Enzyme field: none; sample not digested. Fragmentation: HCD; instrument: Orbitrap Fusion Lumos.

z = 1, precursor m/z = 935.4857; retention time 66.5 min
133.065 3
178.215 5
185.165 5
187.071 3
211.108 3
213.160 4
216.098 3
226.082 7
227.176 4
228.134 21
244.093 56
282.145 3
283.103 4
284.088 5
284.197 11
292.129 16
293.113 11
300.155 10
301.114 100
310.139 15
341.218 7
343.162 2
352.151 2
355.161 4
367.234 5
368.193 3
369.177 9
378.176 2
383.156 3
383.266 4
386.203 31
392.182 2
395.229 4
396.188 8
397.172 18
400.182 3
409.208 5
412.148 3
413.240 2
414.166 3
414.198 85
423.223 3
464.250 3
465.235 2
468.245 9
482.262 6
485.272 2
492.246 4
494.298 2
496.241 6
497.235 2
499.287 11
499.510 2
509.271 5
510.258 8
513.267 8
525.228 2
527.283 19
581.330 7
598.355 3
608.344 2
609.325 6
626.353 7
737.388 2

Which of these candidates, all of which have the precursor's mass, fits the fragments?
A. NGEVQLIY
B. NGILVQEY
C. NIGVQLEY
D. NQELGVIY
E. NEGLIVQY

E, namely NEGLIVQY. The b and y ion matches total 2 for A, 0 for B, 1 for C, 0 for D and 7 for E.

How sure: near certain
Peaks accounted for:
| m/z | ion |
|---|---|
| 185.165 | internal IV-CO |
| 187.071 | internal EG |
| 213.160 | internal IV |
| 216.098 | a2 |
| 227.176 | internal LI |
| 228.134 | internal VQ |
| 244.093 | b2 |
| 282.145 | internal EGL-H2O |
| 284.197 | internal GLI |
| 292.129 | y2-H2O |
| 300.155 | internal EGL |
| 301.114 | b3 |
| 310.139 | y2 |
| 341.218 | internal IVQ |
| 383.266 | internal GLIV |
| 386.203 | a4 |
| 396.188 | b4-H2O |
| 397.172 | b4-NH3 |
| 409.208 | y3 |
| 413.240 | internal EGLI |
| 414.198 | b4 |
| 499.287 | a5 |
| 509.271 | b5-H2O |
| 510.258 | b5-NH3 |
| 527.283 | b5 |
| 598.355 | a6 |
| 608.344 | b6-H2O |
| 609.325 | b6-NH3 |
| 626.353 | b6 |
| 737.388 | b7-NH3 |